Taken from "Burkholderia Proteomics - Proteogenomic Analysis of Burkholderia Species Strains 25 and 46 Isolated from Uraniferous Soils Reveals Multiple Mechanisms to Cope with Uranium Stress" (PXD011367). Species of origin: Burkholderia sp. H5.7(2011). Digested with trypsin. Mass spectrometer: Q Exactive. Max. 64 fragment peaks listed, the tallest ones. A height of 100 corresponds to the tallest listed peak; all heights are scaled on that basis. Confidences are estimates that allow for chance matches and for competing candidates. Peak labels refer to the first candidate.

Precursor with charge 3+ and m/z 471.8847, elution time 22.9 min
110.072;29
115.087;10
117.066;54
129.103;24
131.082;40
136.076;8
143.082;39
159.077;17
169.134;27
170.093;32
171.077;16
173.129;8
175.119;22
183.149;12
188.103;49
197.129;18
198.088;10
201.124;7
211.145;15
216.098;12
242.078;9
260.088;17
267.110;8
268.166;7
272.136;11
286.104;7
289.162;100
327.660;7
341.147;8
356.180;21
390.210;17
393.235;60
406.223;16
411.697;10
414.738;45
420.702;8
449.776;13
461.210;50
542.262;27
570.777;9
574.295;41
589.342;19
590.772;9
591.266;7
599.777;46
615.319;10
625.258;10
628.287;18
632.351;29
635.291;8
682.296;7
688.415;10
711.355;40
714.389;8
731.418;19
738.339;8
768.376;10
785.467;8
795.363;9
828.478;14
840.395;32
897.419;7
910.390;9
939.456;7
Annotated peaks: 175.119 = y1, 289.162 = y2, 461.210 = y4, 574.295 = y5, 711.355 = y6, 356.180 = y6(2+), 840.395 = y7, 420.702 = y7(2+), 939.456 = y8, 542.262 = y10(2+), 599.777 = y11(2+), 635.291 = y12(2+), 216.098 = b2, 272.136 = y2-NH3, 411.697 = y7-H2O(2+), 590.772 = y11-H2O(2+), 591.266 = y11-NH3(2+), 198.088 = b2-H2O, 117.066 = a1, 188.103 = a2, 242.078 = int(DGS-H2O), 260.088 = int(DGS), 267.110 = int(EH), 110.072 = H immonium
Potential peptides:
1. (cam)-SADGSVEHLGDNR (uncertain)
2. SAD(cam)GSVEHLGDNR (outside chance)
The site of the modification is ambiguous.